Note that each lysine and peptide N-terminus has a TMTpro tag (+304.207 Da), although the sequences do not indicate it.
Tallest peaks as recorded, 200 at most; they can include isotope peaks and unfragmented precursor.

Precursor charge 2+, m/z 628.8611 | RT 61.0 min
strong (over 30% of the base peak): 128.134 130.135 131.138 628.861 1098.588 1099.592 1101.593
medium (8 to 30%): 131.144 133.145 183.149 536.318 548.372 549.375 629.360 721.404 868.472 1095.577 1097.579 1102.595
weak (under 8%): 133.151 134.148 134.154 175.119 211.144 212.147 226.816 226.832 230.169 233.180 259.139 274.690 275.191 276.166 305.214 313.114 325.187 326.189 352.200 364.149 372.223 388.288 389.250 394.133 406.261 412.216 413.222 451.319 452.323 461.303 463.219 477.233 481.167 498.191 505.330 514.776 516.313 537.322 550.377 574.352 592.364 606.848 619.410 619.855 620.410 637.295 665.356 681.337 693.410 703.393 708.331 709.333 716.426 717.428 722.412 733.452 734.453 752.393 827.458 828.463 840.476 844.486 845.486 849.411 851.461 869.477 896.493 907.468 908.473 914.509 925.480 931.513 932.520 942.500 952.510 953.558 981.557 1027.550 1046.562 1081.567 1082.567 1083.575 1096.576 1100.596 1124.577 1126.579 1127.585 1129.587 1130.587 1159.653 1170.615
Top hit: TVSEFITR - almost certain
Formula: C50[13C]7H94N12[15N]2O17; Calculated mass: 1255.7097 Da; Error: -1.6 ppm; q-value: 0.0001; Neutral mass: 1255.708 Da; Order taken from the database: none
Ion assignments:
y1 +R: 175.119
y2 +T: 276.166
y3 +I: 389.250
y4 +F: 536.318
y5 +E: 665.356
y6 +S: 752.393
y7 +V: 851.461
b1 +T: 406.261
b2 +V: 505.330
b3 +S: 592.364
b4 +E: 721.404
b5 +F: 868.472
b6 +I: 981.557
y2-NH3: 259.139
y3-NH3: 372.223
b3-H2O: 574.352
b4-H2O: 703.393
a4: 693.410
a5: 840.476
a6: 953.558
precursor-H2O(2+): 619.855
precursor(2+): 628.861
whole tag: 305.214
reporter ion: 128.134
reporter ion: 130.135
reporter ion: 131.138
reporter ion: 131.144
reporter ion: 133.145
reporter ion: 133.151
reporter ion: 134.148
reporter ion: 134.154
y4 iso1: 537.322
precursor(2+) iso1: 629.360
b4 iso1: 722.412
b5 iso1: 869.477

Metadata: Proteins were digested with trypsin. Which instrument? Orbitrap Fusion Lumos.